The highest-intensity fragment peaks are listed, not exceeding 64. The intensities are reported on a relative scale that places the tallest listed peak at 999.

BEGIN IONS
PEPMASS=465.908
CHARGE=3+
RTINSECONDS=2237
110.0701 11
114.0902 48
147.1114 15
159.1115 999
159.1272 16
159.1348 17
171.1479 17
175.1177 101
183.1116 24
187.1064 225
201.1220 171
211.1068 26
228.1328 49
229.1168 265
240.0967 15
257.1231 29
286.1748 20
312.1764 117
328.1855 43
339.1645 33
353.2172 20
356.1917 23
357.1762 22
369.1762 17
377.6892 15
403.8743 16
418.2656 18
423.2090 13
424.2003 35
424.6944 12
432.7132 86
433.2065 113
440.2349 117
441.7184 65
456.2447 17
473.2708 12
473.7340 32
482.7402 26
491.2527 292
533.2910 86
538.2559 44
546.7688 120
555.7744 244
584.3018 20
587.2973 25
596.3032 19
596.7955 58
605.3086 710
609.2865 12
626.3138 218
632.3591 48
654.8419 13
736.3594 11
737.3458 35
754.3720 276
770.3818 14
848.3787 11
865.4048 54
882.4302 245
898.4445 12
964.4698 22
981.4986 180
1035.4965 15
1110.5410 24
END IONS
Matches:
#1 SVVEVQQWQHR	near certain
Mods: none
Theoretical neutral mass: 1394.7055 Da
Intensity explained: 89%
Bond coverage: 10 of 10
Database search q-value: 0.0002
Protein: amidase (FGENESH: predicted gene_2.227, A0A0K3C979)
Measured neutral mass: 1394.702 Da
Residues whose order the peaks leave open: none
Fragment matches:
y1+	175.1177
y2+	312.1764
y3+	440.2349
y4+	626.3138
y5+	754.3720
y5++	377.6892
y6+	882.4302
y6++	441.7184
y7+	981.4986
y7++	491.2527
y8+	1110.5410
y8++	555.7744
y9++	605.3086
y9+++	403.8743
y10++	654.8419
b2+	187.1064
b3+	286.1748
y3-NH3+	423.2090
y4-NH3+	609.2865
y5-NH3+	737.3458
y5-NH3++	369.1762
y6-NH3+	865.4048
y6-NH3++	433.2065
y7-NH3+	964.4698
y7-NH3++	482.7402
y8-H2O++	546.7688
y9-H2O++	596.3032
y9-NH3++	596.7955
a2+	159.1115
internal-VE-CO	201.1220
internal-VE-H2O	211.1068
internal-VQ	228.1328
internal-VE	229.1168
internal-QQ	257.1231
internal-VVE	328.1855
internal-EVQ-H2O	339.1645
internal-VQQ	356.1917
internal-EVQ	357.1762
internal-VEVQ	456.2447
imm. H	110.0701

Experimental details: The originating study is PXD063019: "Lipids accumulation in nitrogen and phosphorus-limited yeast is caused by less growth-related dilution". Species in the dataset: Yarrowia lipolytica and Rhodotorula toruloides. Sample conditions: strain: IFO0880; material: cells; method: label-free data-dependent acquisition, Orbitrap Fusion Lumos. Cleavage enzyme: trypsin. Which fragmentation method? HCD.